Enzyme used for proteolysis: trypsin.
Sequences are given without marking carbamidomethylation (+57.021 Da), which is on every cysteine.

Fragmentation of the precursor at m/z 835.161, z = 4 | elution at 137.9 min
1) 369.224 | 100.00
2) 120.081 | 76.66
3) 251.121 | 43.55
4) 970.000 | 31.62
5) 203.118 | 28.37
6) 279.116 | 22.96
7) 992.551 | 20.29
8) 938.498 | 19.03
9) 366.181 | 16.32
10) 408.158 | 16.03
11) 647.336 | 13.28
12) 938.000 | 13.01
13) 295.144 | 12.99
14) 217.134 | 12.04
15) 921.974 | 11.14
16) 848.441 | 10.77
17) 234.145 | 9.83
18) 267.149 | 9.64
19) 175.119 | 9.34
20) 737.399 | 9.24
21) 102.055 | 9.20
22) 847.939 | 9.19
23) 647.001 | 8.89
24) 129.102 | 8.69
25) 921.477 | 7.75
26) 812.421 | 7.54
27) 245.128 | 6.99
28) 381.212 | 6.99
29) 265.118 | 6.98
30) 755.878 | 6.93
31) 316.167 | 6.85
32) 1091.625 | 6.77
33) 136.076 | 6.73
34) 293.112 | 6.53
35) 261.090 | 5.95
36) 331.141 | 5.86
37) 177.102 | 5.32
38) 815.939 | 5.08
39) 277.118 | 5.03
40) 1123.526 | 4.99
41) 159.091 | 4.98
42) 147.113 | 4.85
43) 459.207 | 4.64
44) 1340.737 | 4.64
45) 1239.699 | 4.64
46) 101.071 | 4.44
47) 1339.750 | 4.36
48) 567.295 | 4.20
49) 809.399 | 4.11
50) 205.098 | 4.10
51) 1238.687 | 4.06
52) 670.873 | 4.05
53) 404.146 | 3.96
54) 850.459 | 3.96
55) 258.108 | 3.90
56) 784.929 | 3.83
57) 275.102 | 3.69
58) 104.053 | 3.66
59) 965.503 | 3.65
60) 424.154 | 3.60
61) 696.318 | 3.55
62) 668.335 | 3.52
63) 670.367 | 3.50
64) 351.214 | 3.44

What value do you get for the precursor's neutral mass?
The neutral mass is 3336.615 Da, from (m/z − 1.00728) × 4.

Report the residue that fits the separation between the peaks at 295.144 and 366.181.
The gap amounts to 71.037; the matching residue is alanine (A) at residue mass 71.037.

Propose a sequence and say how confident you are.
- FFAICGLQEGFEPFAINM[+15.9949]QRPVTTWFSK [high, 99%]

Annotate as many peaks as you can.
101.07 is Imm-Q, 102.06 is Imm-E, 104.05 is Imm-M, 120.08 is Imm-F, 129.10 is y1-H2O, 147.11 is y1, 159.09 is Imm-W, 234.15 is y2, 267.15 is a2, 295.14 is b2, 316.17 is internal PFA, 331.14 is internal ICG, 366.18 is b3, 381.21 is y3, 567.30 is y4, 647.00 is y16^3+, 647.34 is y16^3+ isotope, 668.34 is y5, 696.32 is b6, 755.88 is y12^2+, 809.40 is b7, 812.42 is y13^2+, 815.94 is y14-CH4SO^2+, 847.94 is y14^2+, 848.44 is y14^2+ isotope, 921.48 is y15^2+, 921.97 is y15^2+ isotope, 938.00 is y16-CH4SO^2+, 938.50 is y16-CH4SO^2+ isotope, 965.50 is y8, 970.00 is y16^2+, 1123.53 is b10

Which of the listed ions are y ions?
y1, y2, y3, y4, y5, y8, y12, y13, y14, y15 and y16.

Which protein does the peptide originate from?
Ryanodine receptor 1 (Ryr1, E9PZQ0), residues 1214 to 1241.